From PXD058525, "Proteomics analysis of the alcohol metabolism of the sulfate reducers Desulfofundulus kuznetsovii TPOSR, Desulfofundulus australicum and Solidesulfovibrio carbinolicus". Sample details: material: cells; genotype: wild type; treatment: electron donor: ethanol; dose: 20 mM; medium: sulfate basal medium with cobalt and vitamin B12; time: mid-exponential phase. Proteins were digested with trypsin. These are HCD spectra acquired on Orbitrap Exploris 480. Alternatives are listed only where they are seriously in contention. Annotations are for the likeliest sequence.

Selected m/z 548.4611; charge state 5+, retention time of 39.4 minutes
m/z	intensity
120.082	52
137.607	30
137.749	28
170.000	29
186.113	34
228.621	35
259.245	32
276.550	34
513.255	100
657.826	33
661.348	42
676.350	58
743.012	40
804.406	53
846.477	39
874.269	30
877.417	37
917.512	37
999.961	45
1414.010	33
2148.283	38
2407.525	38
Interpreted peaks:
ion	m/z
y6+	661.348
y14++	877.417
b5++	228.621
b6+	513.255
immonium F	120.082
Possible sequences:
1) RGGQGGPMDEFFEQFEKHFGPQGR (confidence 60%)
Neutral mass: 2737.269 Da